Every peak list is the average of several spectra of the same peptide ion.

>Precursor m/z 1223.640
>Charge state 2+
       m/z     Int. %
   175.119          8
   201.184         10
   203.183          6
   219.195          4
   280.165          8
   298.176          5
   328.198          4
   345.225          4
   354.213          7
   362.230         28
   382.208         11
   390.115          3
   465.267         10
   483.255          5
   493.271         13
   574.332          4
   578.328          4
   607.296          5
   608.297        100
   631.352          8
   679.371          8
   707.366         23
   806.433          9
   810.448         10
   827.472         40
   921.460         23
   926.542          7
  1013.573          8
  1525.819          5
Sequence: [+304.2054]-GMDVVDMGNPLSVPVGGATLGR
Match confidence: 99%
Modified residues: an iTRAQ 8-plex tag on the N-terminus
Chemical formula: C97[13C]7H176N29[15N]O33S2
Monoisotopic mass: 2445.2663 Da
From protein: ATP synthase subunit beta, chloroplastic (atpB, P19366)
Organism: Arabidopsis thaliana
Stretches of unproven order: M7-L11, P14-V15, G17-T19, L20-G21
Peak annotations: 175.12: y_1, 345.23: y_3, 574.33: y_6, 631.35: y_7, 827.47: y_9, 926.54: y_10, 1013.57: y_11, 1525.82: y_16, 362.23: b_1, 493.27: b_2, 608.30: b_3, 707.37: b_4, 806.43: b_5, 921.46: b_6, 328.20: y_3-NH3, 810.45: y_9-NH3, 679.37: a_4, 280.17: internal-PLS-H2O, 298.18: internal-PLS, 382.21: internal-GNPL, 483.26: internal-PVGGAT

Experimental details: The sample under study is from Arabidopsis thaliana. Fragmented using HCD.